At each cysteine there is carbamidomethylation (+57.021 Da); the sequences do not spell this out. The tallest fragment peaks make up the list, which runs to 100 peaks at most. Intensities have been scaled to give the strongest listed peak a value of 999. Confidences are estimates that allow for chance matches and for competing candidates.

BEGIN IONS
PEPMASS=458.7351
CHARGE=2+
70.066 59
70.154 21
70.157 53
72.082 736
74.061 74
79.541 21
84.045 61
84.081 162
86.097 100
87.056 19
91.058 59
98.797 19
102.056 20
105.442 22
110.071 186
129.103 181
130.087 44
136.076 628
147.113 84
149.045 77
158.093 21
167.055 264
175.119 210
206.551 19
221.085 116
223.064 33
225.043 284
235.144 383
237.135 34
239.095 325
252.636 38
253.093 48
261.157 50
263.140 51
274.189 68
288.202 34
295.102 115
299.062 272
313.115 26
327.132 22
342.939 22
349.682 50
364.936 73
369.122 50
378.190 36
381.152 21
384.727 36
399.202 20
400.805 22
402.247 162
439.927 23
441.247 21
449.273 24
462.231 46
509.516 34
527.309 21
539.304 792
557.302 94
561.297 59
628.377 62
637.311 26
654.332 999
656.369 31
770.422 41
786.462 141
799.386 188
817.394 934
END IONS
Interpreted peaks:
ion	m/z
y1+	175.119
y2+	274.189
y3+	402.247
y4+	539.304
y5+	654.332
y6+	817.394
b2+	263.140
y1-NH3+	158.093
y5-NH3+	637.311
y6-H2O+	799.386
a2+	235.144
int. DH	253.093
int. DHQ	381.152
V immonium	72.082
Q-NH3 immonium	84.045
H immonium	110.071
Y immonium	136.076
Sequence: VYDHQVR [99%]
PTMs: none | Monoisotopic mass: 915.4563 Da | Precursor error: -0.7 ppm | Share of listed intensity explained: 61% | Bond coverage: 6 of 6 | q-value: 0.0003 | Protein: Anthranilate synthase component 1 (trpE, P20580) | Stretches of unproven order: none

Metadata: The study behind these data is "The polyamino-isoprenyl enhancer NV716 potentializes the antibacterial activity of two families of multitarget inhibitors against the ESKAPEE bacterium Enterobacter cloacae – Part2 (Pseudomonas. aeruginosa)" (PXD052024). The sample originates from Pseudomonas aeruginosa BWHPSA046. Target proteins of the cyclophostin/cyclipostin analog inhibitor probe CyC32yne were captured from a total lysate of Pseudomonas aeruginosa PAO1 by click-chemistry activity-based protein profiling. Probe-treated lysate was compared with a DMSO control lysate by label-free proteomics. Conditions of this sample: strain: PAO1; material: total cell lysate; extract: streptavidin enrichment of desthiobiotin-clicked proteins. Proteins were subjected to digestion with trypsin. The instrument was Q Exactive Plus. The peak lists were processed by MaxQuant, which moves fragments of known charge to their 1+ m/z.